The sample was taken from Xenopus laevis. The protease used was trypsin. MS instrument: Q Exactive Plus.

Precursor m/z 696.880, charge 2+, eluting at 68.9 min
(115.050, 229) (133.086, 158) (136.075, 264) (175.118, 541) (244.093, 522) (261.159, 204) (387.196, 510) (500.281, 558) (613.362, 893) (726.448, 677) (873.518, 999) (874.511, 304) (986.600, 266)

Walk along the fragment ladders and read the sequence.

For precursor m/z 696.880 and charge 2+: neutral mass 1391.745 Da.

The y series goes from the C-terminus, and its starting value is water plus a proton (19.018):
y1 175.118: +156.100 = R
y3 387.196: +212.078 = a gap that could be D + P
y4 500.281: +113.085 = L/I
y5 613.362: +113.081 = L/I
y6 726.448: +113.086 = L/I
y7 873.518: +147.070 = F
y8 986.600: +113.082 = L/I
From: last y ion; to: whole peptide (MH+); difference: 406.15 = unidentified residues

For the b series, read from the N-terminus and start from a proton (1.007):
b(n) 115.050: +114.043 = tentatively N, or G + G
b(n) 244.093: +129.043 = E

The complement of y 986.600 lies 163.07 from b 244.093: Y

So far the sequence reads {114.043}EYLFLLL{212.078}R, with masses in place of the unread parts. Mass does not tell L from I, so L stands for either.

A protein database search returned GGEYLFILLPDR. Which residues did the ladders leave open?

Gap 114.043 -> GG (114.043)
Gap 212.078 -> PD (212.080)
Calculated mass 1391.745 Da; observed 1391.745 Da.

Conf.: 99%
Explained peaks:
115.050  b2
136.075  imm. Y
175.118  y1
244.093  b3
261.159  internal LF
387.196  y3
500.281  y4
613.362  y5
726.448  y6
873.518  y7
986.600  y8